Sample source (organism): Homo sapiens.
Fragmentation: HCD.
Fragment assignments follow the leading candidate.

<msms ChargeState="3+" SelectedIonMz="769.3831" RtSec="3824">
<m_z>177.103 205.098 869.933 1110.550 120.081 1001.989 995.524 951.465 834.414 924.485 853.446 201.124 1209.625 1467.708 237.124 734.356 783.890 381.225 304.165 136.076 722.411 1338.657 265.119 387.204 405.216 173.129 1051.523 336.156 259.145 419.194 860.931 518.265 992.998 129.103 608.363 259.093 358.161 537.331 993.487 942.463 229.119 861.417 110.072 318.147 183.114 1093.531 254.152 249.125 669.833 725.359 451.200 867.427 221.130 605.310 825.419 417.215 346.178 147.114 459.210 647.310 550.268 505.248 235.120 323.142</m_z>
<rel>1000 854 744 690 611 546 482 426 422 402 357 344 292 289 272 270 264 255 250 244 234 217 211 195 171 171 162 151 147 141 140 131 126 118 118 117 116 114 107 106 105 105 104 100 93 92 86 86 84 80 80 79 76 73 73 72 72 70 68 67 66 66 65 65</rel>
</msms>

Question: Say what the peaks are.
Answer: 147.11 -> y1+ +K | 381.23 -> y3+ +PH | 537.33 -> y4+ +R | 608.36 -> y5+ +A | 722.41 -> y6+ +N | 853.45 -> y7+ +M | 924.49 -> y8+ +A | 995.52 -> y9+ +A | 1110.55 -> y10+ +D | 1209.63 -> y11+ +V | 605.31 -> y11++ | 1338.66 -> y12+ +E | 669.83 -> y12++ | 1467.71 -> y13+ +E | 734.36 -> y13++ | 783.89 -> y14++ +V | 834.41 -> y15++ +T | 869.93 -> y16++ +A | 951.47 -> y17++ +Y | 1001.99 -> y18++ +T | 1051.52 -> y19++ +V | 205.10 -> b2+ +GF | 304.17 -> b3+ +V | 405.22 -> b4+ +T | 129.10 -> y1-H2O+ | 1093.53 -> y10-NH3+ | 725.36 -> y13-H2O++ | 860.93 -> y16-H2O++ | 861.42 -> y16-NH3++ | 942.46 -> y17-H2O++ | 387.20 -> b4-H2O+ | 550.27 -> b5-H2O+ | 177.10 -> a2+ | 173.13 -> int. VT-CO | 183.11 -> int. VT-H2O | 201.12 -> int. VT | 229.12 -> int. VE | 235.12 -> int. PH | 237.12 -> int. TY-CO | 259.09 -> int. EE | 265.12 -> int. TY | 318.15 -> int. TYA-H2O | 336.16 -> int. TYA | 358.16 -> int. VEE | 459.21 -> int. TVEE | 110.07 -> immonium H | 120.08 -> immonium F | 136.08 -> immonium Y

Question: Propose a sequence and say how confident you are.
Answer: GFVTYATVEEVDAAMNARPHK
Estimated confidence: 99%

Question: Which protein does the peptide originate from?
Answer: Heterogeneous nuclear ribonucleoprotein A1 (HNRNPA1, P09651), residues 58 to 78; number of other genes with the same peptide: 1.

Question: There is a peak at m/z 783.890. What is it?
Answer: The ion at m/z 783.890 is y14++, corresponding to the last 14 residues (VEEVDAAMNARPHK), charge 2+.

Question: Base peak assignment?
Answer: For m/z 177.103, the assignment is a2+: the first 2 residues (GF), charge 1+, minus CO.